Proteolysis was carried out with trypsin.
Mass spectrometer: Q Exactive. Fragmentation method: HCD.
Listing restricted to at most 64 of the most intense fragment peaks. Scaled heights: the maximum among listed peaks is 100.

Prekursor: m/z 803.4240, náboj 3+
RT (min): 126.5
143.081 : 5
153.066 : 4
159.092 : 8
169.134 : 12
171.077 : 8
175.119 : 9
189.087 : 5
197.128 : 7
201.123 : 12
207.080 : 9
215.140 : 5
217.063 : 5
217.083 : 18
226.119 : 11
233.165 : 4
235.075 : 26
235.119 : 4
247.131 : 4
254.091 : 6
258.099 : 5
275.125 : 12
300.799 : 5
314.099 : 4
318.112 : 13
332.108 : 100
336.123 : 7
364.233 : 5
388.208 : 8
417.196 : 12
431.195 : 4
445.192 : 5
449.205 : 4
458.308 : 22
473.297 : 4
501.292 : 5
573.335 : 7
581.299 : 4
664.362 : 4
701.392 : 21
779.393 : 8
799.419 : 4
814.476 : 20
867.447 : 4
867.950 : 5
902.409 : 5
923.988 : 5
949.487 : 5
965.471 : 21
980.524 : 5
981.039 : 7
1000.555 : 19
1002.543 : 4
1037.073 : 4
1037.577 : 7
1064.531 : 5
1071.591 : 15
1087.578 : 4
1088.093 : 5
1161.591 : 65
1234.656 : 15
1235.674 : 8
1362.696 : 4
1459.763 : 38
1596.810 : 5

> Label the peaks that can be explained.
175.119 is y1; 458.308 is y4; 573.335 is y5; 701.392 is y6; 814.476 is y7; 1000.555 is y8; 1071.591 is y9; 1234.656 is y10; 1459.763 is y12; 1596.810 is y13; 867.447 is y14^2; 923.988 is y15^2; 980.524 is y16^2; 1037.073 is y17^2; 235.075 is b2; 336.123 is b3; 449.205 is b4; 949.487 is b8; 171.077 is b2-CH4SO; 217.063 is b2-H2O; 318.112 is b3-H2O; 431.195 is b4-H2O; 207.080 is a2; 189.087 is int ST; 197.128 is int TL-H2O; 215.140 is int TL; 226.119 is int PQ; 235.119 is int HP; 247.131 is int HH-CO; 275.125 is int HH; 364.233 is int LIH; 388.208 is int IHH; 501.292 is int LIHH; 159.092 is Imm-W; 867.950 is y14^2+i; 1037.577 is y17^2+i

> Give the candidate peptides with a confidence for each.
M(ox)STLLIHHPQYAWLQDLGLR (99%)
Probable second peptide in the scan: TDDIPVWDQEFLK/2 at m/z 803.39, with 217.083 is b2; 332.108 is b3; 445.192 is b4; 664.362 is y5; 779.393 is y6; 965.471 is y7; 1161.591 is y9